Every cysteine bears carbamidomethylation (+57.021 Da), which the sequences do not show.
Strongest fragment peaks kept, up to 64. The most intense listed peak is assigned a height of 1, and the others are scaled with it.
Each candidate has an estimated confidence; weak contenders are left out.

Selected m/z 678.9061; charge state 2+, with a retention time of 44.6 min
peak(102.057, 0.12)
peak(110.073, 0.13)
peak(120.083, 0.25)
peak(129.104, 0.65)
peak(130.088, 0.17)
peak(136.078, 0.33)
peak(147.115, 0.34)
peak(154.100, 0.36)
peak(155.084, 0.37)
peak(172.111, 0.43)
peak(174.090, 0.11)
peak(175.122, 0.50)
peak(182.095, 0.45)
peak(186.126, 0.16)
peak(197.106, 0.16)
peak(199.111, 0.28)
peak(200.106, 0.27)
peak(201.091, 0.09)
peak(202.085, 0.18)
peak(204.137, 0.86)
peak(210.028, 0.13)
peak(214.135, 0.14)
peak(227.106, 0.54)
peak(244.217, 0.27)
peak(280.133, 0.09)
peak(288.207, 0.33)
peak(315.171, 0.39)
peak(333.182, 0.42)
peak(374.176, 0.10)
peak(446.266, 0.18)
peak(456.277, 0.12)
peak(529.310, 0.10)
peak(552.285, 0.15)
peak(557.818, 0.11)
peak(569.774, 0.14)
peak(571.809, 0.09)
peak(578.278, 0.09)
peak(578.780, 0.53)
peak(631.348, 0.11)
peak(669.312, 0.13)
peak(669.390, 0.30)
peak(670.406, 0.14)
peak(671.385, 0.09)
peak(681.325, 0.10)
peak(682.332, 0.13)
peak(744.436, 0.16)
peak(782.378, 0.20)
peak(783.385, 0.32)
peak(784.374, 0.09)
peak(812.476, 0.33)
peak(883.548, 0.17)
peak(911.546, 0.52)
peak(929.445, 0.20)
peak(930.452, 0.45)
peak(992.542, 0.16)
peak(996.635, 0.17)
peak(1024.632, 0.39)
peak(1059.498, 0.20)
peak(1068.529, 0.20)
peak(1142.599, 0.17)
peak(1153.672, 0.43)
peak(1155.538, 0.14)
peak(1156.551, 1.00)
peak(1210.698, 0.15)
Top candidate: VRELLSNVIEGK - 90%
Modifications: none
Elemental formula: C59H105N17O19
Calculated mass: 1355.7773 Da
Matched intensity: 34%
Protein: Fe-S cluster assembly protein SufD (sufD, A0A1D2LDN5)
Protein's organism: Brochothrix thermosphacta
Measured neutral mass: 1355.798 Da
Stretches of unproven order: V1-N7
Fragment assignments:
y2 204.137
y1-18 129.104
b8 911.546
b10 1153.672
y3 333.182
y3-18 315.171
b9 1024.632
y1 147.115
b7 812.476
y4 446.266
a9 996.635
a8 883.548
y1-17 130.088
y2-18 186.126
b11 1210.698
imm(E) 102.057
b8^2+ 456.277

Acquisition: The sample: material: bacterial cells; medium: meat simulation medium; time: exponential growth phase. The peptides result from digestion with trypsin. Instrument and fragmentation method: Q Exactive HF-X, HCD.